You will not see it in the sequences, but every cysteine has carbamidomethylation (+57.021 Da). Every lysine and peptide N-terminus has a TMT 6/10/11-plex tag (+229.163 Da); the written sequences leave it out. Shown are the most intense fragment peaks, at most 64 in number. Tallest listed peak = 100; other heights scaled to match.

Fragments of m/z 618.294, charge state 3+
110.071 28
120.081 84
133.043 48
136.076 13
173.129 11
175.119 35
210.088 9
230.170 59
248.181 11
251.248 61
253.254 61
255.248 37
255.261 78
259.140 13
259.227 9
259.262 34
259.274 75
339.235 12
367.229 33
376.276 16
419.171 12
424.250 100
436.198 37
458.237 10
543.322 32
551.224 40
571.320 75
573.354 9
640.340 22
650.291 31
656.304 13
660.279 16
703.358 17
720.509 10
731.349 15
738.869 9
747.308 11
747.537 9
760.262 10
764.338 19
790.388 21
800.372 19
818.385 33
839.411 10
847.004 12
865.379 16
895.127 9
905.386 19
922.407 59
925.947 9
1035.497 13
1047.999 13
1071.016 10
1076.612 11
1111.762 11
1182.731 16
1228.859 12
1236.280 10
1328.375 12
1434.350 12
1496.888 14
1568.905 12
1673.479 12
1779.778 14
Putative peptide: HGFCSLGTNVDCTR
Posterior probability: 0.99
PTMs: only the fixed ones | Protein: Acetyl-CoA hydrolase (MGAL_10B032800, A0A8B6EXG2) | Position in protein: 928-941 | Taxon: Mytilus galloprovincialis | Order taken from the database: C12-T13
Peaks accounted for:
  110.071 Imm-H
  120.081 Imm-F
  133.043 Imm-C(cam)
  175.119 y1
  210.088 y3-NH3++
  230.170 cleaved tag
  259.140 y2-NH3
  339.235 a1
  367.229 b1
  419.171 y3-NH3
  424.250 b2
  436.198 y3
  543.322 a3
  551.224 y4
  571.320 b3
  650.291 y5
  703.358 a4
  731.349 b4
  747.308 y6-NH3
  764.338 y6
  790.388 a5
  800.372 b5-H2O
  818.385 b5
  865.379 y7
  905.386 y8-NH3
  922.407 y8
  1035.497 y9

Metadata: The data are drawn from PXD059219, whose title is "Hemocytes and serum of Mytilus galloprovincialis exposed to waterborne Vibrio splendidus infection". Organism(s): Mytilus galloprovincialis. Hemolymph pools centrifuged into hemocytes and serum; urea/thiourea/CHAPS lysis, acetone precipitation, TCEP/IAA, trypsin digestion; TMT-10plex labelling (5 control, 5 infected), high-pH reversed-phase fractionation into 8 fractions; nanoLC-MS/MS on LTQ-Orbitrap Elite. Recorded for this sample: run type: fraction series; material: hemocytes; tmt mix: 5 control and 5 Vibrio splendidus infected pools; fraction: high pH fraction 5. The protease used was trypsin. Instrument = LTQ Orbitrap Elite.